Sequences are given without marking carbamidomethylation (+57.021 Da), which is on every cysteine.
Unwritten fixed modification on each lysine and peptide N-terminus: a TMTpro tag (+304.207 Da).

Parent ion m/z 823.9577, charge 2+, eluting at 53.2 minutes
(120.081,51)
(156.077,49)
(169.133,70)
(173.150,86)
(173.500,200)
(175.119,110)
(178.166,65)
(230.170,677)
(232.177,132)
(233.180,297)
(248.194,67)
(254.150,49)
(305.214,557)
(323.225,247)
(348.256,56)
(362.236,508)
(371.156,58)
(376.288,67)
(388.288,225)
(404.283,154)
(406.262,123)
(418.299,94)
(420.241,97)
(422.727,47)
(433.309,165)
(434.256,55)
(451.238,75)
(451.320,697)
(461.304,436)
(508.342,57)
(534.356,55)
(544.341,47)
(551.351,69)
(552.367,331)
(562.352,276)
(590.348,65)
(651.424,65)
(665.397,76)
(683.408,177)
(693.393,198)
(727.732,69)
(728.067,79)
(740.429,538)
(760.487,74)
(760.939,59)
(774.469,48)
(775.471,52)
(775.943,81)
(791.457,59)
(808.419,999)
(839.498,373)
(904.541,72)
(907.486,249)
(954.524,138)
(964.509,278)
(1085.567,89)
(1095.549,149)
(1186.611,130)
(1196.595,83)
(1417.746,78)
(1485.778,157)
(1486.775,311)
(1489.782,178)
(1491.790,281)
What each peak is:
mz,ion
451.32,y(1)
552.37,y(2)
683.41,y(3)
740.43,y(4)
839.50,y(5)
954.52,y(6)
1085.57,y(7)
1186.61,y(8)
362.24,b(1)
461.30,b(2)
562.35,b(3)
693.39,b(4)
808.42,b(5)
907.49,b(6)
964.51,b(7)
1095.55,b(8)
1196.60,b(9)
665.40,y(3)-H2O
544.34,b(3)-H2O
433.31,a(2)
534.36,a(3)
305.21,tag ion
Possible identities:
  GVTMDVGMTK, 0.99
Theoretical neutral mass: 1645.9028 Da | Precursor mass error: -1.2 ppm | Matched intensity: 57% | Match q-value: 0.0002 | From protein: HBS1-like protein (Hbs1l, Q6AXM7) | Residues: 318-327 | Stretches of unproven order: none

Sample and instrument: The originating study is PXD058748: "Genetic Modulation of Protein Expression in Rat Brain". Taxon: Rattus norvegicus. Sample details: material: whole brain. The peptides result from digestion with trypsin. Instrument used: Orbitrap Fusion. Fragmentation used: HCD.